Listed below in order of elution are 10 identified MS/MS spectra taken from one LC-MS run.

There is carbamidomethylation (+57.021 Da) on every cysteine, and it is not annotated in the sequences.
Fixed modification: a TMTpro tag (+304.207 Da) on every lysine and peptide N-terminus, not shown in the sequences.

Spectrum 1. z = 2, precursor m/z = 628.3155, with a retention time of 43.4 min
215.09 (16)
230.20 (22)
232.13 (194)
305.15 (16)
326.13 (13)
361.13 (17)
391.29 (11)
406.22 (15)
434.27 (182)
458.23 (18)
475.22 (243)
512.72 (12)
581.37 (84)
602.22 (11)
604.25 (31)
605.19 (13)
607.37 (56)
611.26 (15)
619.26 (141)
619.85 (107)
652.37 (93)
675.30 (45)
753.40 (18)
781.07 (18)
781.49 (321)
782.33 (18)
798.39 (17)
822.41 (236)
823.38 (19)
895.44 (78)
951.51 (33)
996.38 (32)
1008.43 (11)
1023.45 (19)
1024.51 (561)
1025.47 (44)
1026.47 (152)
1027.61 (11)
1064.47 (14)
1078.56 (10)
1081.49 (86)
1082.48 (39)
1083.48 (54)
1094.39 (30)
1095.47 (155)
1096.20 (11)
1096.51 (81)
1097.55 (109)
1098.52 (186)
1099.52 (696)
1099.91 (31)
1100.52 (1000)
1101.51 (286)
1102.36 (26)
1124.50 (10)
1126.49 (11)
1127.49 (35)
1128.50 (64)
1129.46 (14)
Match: EFAENEGR
Match probability: 0.99
Mods: only the fixed ones
Formula: C47[13C]7H83N13[15N]2O19
Share of listed intensity explained: 41%
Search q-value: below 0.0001
Taxon: Streptomyces formicae
Identified fragments: y2 232.13 | b1 434.27 | y4 475.22 | b2 581.37 | y5 604.25 | y5 iso1 605.19 | precursor-H2O 2+ 619.26 | b3 652.37 | y6 675.30 | b4 781.49 | b4 iso1 782.33 | y7 822.41 | y7 iso1 823.38 | b5 895.44 | b6 1024.51 | b6 iso1 1025.47 | b7 1081.49 | b7 iso1 1082.48

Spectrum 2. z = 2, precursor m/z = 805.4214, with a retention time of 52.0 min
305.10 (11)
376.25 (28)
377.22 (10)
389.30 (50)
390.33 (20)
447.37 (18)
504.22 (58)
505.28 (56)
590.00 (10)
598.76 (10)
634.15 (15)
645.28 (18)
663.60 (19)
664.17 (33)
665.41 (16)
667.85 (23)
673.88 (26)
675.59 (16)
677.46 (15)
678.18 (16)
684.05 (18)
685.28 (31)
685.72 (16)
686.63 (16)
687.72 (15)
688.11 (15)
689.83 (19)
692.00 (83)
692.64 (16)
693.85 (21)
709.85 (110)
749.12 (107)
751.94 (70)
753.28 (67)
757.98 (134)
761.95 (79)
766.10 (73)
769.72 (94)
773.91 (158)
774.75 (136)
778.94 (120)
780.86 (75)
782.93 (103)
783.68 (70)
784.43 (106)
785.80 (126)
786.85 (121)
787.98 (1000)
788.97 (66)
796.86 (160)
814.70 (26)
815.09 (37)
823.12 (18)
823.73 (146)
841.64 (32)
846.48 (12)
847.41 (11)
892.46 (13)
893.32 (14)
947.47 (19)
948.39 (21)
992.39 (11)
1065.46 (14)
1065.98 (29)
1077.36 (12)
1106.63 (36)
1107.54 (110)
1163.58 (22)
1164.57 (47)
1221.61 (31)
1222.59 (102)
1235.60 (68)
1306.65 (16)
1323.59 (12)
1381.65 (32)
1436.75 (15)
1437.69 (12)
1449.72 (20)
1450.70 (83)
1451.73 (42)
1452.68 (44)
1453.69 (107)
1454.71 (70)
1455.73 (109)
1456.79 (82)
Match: AASETGAVDDTLR
Match probability: 0.90
Mods: only the fixed ones
Formula: C60[13C]7H113N17[15N]2O26
Share of listed intensity explained: 5%
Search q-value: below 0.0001
Taxon: Streptomyces formicae
Identified fragments: b1 376.25 | b1 iso1 377.22 | y3 389.30 | y4 504.22 | b9 1106.63 | y11 1163.58 | b10 1221.61

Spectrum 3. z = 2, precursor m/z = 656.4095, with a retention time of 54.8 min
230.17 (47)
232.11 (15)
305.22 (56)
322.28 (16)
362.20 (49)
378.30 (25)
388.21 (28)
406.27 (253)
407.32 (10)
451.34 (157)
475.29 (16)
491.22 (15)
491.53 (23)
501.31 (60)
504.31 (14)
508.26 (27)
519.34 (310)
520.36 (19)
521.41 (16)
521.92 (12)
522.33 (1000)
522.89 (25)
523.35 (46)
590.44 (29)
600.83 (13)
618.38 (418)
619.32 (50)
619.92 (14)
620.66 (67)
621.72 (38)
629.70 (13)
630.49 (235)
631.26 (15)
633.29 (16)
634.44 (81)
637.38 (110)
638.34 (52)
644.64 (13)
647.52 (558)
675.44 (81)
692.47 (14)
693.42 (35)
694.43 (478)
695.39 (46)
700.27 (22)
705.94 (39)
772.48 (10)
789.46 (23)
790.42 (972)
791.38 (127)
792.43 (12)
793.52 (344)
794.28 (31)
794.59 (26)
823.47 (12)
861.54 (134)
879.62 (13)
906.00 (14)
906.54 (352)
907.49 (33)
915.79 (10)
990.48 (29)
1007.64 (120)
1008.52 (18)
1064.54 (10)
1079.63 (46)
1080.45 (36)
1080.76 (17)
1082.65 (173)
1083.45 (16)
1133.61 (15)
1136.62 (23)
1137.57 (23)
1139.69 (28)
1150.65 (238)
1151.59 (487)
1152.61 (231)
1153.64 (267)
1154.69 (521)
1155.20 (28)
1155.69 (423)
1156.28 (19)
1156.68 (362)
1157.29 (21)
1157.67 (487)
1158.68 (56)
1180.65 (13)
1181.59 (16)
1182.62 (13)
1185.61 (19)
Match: TIVGDAK
Match probability: 0.99
Mods: only the fixed ones
Formula: C46[13C]14H104N10[15N]4O17
Share of listed intensity explained: 53%
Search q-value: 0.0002
Taxon: Streptomyces formicae
Identified fragments: a1 378.30 | b1 406.27 | b1 iso1 407.32 | y1 451.34 | b2-H2O 501.31 | b2 519.34 | b2 iso1 520.36 | y2 522.33 | a3 590.44 | b3 618.38 | y3 637.38 | y3 iso1 638.34 | precursor-H2O 2+ 647.52 | b4 675.44 | y4 694.43 | y4 iso1 695.39 | b5 790.42 | b5 iso1 791.38 | y5 793.52 | b6 861.54 | y6 906.54 | y6 iso1 907.49

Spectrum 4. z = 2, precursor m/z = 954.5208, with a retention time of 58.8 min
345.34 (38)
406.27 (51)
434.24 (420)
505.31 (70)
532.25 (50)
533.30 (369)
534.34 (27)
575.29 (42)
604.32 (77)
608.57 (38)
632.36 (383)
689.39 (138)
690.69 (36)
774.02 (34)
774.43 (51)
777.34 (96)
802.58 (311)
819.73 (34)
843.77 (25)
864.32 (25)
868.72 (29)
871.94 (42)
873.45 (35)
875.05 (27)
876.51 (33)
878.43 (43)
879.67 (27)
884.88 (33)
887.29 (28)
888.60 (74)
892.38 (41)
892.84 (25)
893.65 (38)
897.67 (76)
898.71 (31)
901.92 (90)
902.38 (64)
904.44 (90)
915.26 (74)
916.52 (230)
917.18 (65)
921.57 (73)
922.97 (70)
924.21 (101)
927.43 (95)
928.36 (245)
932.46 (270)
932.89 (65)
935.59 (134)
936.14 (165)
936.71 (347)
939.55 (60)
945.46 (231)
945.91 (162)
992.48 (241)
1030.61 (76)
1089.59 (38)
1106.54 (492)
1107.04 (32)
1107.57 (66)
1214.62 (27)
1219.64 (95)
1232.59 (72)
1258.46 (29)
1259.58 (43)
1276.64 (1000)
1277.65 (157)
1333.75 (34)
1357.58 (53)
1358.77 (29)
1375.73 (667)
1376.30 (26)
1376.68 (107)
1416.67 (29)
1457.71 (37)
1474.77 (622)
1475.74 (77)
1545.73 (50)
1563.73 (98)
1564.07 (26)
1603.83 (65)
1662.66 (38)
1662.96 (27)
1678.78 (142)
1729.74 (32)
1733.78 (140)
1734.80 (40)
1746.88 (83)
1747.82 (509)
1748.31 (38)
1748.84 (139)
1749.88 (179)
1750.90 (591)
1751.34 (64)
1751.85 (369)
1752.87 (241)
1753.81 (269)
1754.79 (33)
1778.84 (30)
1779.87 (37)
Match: EVVGLNGGTTTTEVAR
Match probability: 0.99
Mods: only the fixed ones
Formula: C74[13C]7H139N21[15N]2O29
Share of listed intensity explained: 52%
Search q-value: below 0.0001
Taxon: Streptomyces formicae
Identified fragments: y3 345.34 | a1 406.27 | b1 434.24 | a2 505.31 | b2 533.30 | b2 iso1 534.34 | y5 575.29 | a3 604.32 | b3 632.36 | b4 689.39 | a5 774.43 | y7 777.34 | b5 802.58 | y8 878.43 | a6 888.60 | b6 916.52 | y9 935.59 | y10 992.48 | b8 1030.61 | y11-NH3 1089.59 | y11 1106.54 | b10-H2O 1214.62 | y12 1219.64 | b10 1232.59 | y13-NH3 1259.58 | y13 1276.64 | y13 iso1 1277.65 | b11 1333.75 | y14 1375.73 | b12-H2O 1416.67 | y15-NH3 1457.71 | y15 1474.77 | y15 iso1 1475.74 | b13-H2O 1545.73 | b13 1563.73 | b14 1662.96 | b15 1733.78 | b15 iso1 1734.80

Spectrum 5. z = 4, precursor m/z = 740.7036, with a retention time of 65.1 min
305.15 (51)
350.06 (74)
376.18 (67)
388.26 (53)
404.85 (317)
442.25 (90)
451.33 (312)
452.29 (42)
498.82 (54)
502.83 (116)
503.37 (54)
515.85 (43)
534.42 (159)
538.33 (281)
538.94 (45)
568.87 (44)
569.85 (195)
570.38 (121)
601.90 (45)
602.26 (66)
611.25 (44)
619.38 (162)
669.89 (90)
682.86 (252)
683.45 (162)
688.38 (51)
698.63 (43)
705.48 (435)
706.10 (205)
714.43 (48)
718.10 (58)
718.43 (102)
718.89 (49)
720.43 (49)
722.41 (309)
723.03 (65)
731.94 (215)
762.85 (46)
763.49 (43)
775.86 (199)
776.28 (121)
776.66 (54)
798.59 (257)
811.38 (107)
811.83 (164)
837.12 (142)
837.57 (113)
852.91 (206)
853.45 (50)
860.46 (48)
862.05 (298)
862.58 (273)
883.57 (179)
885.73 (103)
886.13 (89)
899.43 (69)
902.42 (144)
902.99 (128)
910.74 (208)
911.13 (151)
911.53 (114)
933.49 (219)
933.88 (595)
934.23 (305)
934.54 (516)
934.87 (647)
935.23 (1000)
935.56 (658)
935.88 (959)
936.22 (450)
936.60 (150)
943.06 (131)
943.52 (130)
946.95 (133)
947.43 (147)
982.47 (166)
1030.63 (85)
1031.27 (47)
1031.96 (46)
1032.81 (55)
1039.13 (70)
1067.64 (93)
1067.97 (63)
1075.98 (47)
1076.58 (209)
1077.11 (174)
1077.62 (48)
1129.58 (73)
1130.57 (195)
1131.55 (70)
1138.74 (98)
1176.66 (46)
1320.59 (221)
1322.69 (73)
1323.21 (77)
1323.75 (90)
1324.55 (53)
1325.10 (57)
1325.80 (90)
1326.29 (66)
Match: AKPVASSDADATVAALKK
Match probability: 0.99
Mods: only the fixed ones
Formula: C107[13C]28H231N25[15N]8O38
Share of listed intensity explained: 30%
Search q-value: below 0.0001
Taxon: Streptomyces formicae
Identified fragments: b1 376.18 | b2 2+ 404.85 | y1 451.33 | y1 iso1 452.29 | y3 2+ 498.82 | b4 2+ 502.83 | y4 2+ 534.42 | b5 2+ 538.33 | y5 2+ 569.85 | y6 2+ 619.38 | b8 2+ 682.86 | y8 2+ 705.48 | b9 2+ or y16 3+ 718.43 | b10 2+ 775.86 | y10 2+ 798.59 | b11 2+ 811.83 | b12 2+ 862.05 | y2 883.57 | y13-H2O 2+ 934.23 | y13 2+ 943.06 | b14 2+ 947.43 | b15 2+ 982.47 | b16 2+ 1039.13 | y4 1067.64 | y16 2+ 1076.58 | y5 1138.74

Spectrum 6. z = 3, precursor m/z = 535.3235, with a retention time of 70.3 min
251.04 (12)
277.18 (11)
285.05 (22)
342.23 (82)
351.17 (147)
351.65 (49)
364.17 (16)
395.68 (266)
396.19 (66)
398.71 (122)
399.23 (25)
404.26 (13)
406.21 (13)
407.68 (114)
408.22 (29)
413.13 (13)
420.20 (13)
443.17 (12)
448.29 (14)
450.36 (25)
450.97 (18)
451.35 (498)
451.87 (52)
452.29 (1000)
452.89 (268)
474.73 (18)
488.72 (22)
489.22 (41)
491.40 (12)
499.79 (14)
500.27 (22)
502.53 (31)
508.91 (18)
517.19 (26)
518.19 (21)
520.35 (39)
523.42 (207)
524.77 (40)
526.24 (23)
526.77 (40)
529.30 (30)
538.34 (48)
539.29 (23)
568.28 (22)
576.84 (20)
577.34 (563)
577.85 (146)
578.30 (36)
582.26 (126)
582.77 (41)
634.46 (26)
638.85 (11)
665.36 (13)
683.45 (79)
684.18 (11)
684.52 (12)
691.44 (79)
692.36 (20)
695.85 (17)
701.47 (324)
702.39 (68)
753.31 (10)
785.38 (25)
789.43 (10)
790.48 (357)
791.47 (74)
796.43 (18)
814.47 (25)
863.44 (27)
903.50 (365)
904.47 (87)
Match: TGDIVLYSK
Match probability: 0.99
Mods: only the fixed ones
Formula: C61[13C]14H124N12[15N]4O21
Share of listed intensity explained: 69%
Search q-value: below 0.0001
Taxon: Streptomyces formicae
Identified fragments: y3 2+ 351.17 | b5 2+ 395.68 | y4-H2O 2+ 398.71 | y4 2+ 407.68 | y1 451.35 | b6 2+ 452.29 | y2-H2O 520.35 | y2 538.34 | b8 2+ 577.34 | y3-H2O 683.45 | b4 691.44 | b4 iso1 692.36 | y3 701.47 | y3 iso1 702.39 | b5 790.48 | b5 iso1 791.47 | y4 814.47 | b6 903.50 | b6 iso1 904.47

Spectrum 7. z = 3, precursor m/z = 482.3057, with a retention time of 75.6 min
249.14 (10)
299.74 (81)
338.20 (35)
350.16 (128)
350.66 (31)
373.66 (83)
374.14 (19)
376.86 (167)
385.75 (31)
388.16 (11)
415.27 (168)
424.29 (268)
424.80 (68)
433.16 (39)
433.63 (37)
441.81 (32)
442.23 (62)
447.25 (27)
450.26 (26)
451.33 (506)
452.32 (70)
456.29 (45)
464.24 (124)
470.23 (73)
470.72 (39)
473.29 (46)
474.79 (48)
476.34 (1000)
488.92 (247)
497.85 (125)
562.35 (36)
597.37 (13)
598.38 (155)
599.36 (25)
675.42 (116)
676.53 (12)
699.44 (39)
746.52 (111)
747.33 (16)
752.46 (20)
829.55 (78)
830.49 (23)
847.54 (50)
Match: ISGIATFK
Match probability: 0.99
Mods: only the fixed ones
Formula: C55[13C]14H115N11[15N]4O17
Share of listed intensity explained: 85%
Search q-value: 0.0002
Taxon: Streptomyces formicae
Identified fragments: y2 2+ 299.74 | b4 2+ 338.20 | y3 2+ 350.16 | b5 2+ 373.66 | y4-H2O 2+ 376.86 | y4 2+ 385.75 | b6-H2O 2+ 415.27 | b6 2+ 424.29 | y5 2+ 442.23 | y1 451.33 | y1 iso1 452.32 | y6 2+ 470.72 | precursor-H2O 3+ 476.34 | b7-H2O 2+ 488.92 | b7 2+ 497.85 | b3 562.35 | y2 598.38 | y2 iso1 599.36 | b4 675.42 | b4 iso1 676.53 | y3 699.44 | b5 746.52 | b5 iso1 747.33 | y4-H2O 752.46 | b6-H2O 829.55 | b6-H2O iso1 830.49 | b6 847.54

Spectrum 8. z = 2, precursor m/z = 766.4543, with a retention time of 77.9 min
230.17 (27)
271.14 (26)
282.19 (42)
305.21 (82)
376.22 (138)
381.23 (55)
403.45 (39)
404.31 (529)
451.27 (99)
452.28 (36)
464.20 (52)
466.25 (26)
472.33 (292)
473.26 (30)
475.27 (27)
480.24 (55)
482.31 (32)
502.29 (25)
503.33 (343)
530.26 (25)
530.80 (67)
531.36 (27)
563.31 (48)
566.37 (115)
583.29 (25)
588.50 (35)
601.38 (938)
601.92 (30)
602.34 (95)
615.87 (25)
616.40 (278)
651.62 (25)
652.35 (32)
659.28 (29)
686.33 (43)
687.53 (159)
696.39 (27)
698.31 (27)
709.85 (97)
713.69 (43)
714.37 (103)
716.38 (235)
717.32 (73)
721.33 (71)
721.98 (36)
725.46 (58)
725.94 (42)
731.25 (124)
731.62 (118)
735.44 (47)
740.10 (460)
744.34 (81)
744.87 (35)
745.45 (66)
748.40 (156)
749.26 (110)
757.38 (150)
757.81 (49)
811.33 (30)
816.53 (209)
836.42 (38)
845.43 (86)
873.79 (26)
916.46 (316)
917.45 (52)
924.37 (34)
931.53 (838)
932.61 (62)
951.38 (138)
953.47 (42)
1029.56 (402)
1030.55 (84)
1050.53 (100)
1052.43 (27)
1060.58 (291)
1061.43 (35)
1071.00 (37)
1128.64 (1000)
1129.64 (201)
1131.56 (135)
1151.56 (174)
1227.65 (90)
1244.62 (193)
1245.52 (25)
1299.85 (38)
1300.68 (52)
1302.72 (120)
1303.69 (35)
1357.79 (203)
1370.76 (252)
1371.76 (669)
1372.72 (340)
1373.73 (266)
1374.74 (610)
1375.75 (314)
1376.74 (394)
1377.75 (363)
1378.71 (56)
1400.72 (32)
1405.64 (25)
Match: VVIAEDEALIR
Match probability: 0.99
Mods: only the fixed ones
Formula: C62[13C]7H119N15[15N]2O21
Share of listed intensity explained: 51%
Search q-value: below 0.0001
Identified fragments: y2-NH3 271.14 | a1 376.22 | b1 404.31 | y4 472.33 | y4 iso1 473.26 | a2 475.27 | b2 503.33 | y5-H2O 583.29 | a3 588.50 | y5 601.38 | b3 616.40 | b4 687.53 | y6-H2O 698.31 | y6 716.38 | y6 iso1 717.32 | precursor-H2O 2+ 757.38 | b5 816.53 | y7 845.43 | y8 916.46 | y8 iso1 917.45 | b6 931.53 | b6 iso1 932.61 | y9 1029.56 | y9 iso1 1030.55 | b7 1060.58 | b7 iso1 1061.43 | y10 1128.64 | y10 iso1 1129.64 | b8 1131.56 | b9 1244.62 | b9 iso1 1245.52 | b10 1357.79

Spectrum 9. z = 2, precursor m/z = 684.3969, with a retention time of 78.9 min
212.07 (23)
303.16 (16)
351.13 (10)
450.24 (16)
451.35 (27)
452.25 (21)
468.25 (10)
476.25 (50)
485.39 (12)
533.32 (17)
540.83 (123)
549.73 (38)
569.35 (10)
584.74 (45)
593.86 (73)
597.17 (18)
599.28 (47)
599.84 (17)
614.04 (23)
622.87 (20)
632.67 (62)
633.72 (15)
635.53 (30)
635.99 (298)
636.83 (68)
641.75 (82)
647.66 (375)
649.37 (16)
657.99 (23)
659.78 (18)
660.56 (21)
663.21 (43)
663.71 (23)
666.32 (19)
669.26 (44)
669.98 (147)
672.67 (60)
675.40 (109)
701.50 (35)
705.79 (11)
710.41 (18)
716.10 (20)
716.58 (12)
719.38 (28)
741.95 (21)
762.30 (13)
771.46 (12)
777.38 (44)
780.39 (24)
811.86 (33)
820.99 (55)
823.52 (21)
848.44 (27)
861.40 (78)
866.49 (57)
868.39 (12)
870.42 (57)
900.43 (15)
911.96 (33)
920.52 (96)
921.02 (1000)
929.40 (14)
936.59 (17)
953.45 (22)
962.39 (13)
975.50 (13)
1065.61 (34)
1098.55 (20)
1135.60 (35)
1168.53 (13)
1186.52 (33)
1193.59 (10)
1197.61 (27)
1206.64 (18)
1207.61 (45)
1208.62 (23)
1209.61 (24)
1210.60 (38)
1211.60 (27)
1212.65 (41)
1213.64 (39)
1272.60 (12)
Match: YELLLEGAR
Match probability: 0.90
Mods: only the fixed ones
Formula: C56[13C]7H103N13[15N]2O18
Share of listed intensity explained: 4%
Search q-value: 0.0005
Taxon: Streptomyces formicae
Identified fragments: precursor-H2O 2+ 675.40 | b4 823.52 | b6 1065.61

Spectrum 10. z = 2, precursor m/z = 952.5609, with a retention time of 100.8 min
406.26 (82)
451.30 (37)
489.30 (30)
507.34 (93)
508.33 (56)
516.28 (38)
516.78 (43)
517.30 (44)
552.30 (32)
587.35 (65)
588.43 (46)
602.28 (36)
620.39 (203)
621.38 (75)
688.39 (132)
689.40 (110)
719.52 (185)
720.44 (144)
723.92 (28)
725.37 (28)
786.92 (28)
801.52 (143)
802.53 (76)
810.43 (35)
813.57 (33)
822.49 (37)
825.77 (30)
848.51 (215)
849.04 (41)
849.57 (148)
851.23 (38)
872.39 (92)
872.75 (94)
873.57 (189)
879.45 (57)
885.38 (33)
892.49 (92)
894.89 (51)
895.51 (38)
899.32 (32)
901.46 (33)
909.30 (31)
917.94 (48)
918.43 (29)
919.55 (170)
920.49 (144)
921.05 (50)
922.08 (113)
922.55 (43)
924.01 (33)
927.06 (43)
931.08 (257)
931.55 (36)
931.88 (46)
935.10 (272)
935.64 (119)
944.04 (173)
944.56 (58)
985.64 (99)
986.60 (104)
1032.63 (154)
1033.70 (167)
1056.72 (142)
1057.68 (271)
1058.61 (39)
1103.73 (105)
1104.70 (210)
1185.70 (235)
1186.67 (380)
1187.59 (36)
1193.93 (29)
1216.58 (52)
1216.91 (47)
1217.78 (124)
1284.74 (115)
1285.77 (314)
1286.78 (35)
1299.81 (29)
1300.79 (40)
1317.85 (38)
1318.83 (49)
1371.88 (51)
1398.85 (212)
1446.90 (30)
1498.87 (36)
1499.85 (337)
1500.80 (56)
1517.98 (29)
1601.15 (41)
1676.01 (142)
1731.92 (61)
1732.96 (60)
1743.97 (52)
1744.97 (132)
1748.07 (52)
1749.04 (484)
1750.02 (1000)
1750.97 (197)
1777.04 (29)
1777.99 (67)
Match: TTLVEALALTAGAVNR
Match probability: 0.99
Mods: only the fixed ones
Formula: C77[13C]7H147N21[15N]2O26
Share of listed intensity explained: 28%
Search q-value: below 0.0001
Taxon: Streptomyces formicae
Identified fragments: b1 406.26 | b2-H2O 489.30 | b2 507.34 | y5 516.28 | y6 587.35 | b3 620.39 | b3 iso1 621.38 | y7 688.39 | b4 719.52 | y8 801.52 | y8 iso1 802.53 | b5 848.51 | y9 872.39 | b6-H2O 901.46 | b6 919.55 | y10 985.64 | b7 1032.63 | y11 1056.72 | b8 1103.73 | y12 1185.70 | y13 1284.74 | b10-H2O 1299.81 | b10 1317.85 | b13-NH3 1499.85 | b13-NH3 iso1 1500.80

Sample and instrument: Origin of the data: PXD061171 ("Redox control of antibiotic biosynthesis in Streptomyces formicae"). The analysed material came from Streptomyces formicae. enzyme=trypsin. The instrument was Orbitrap Eclipse, and the fragmentation method was CID. MS2 resolution: low (0.5 m/z tolerance).